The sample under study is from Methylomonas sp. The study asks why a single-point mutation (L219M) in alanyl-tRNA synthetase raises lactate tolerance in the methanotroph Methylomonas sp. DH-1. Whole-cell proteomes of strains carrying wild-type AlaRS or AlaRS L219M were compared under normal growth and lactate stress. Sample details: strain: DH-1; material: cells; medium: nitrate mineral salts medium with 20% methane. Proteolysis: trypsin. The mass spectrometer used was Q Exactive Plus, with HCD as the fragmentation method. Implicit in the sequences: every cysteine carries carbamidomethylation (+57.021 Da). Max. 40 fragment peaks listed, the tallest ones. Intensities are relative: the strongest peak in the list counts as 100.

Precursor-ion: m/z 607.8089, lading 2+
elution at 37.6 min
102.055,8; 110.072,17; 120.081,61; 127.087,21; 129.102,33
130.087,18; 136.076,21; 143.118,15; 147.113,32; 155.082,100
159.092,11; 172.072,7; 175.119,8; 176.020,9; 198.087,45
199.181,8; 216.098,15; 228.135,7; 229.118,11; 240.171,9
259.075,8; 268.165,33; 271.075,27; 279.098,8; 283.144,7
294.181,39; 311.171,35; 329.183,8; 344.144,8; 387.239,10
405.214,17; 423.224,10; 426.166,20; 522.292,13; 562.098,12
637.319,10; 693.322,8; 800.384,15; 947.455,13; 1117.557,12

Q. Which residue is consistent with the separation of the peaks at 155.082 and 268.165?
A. The gap is 113.083, which matches leucine or isoleucine (L/I), residue mass 113.084.

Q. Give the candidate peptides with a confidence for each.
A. PGLFYDVEFK
Assignment confidence: near certain

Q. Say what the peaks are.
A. immonium E = 102.06; immonium F = 120.08; a2 = 127.09; y1-H2O = 129.10; y1-NH3 = 130.09; immonium Y = 136.08; y1 = 147.11; b2 = 155.08; VE internal = 229.12; a3 = 240.17; b3 = 268.17; YD internal = 279.10; y2 = 294.18; DVE internal = 344.14; y3-H2O = 405.21; y3 = 423.22; FYD internal = 426.17; y4 = 522.29; y5 = 637.32; b6 = 693.32; y6 = 800.38; y7 = 947.46; y9 = 1117.56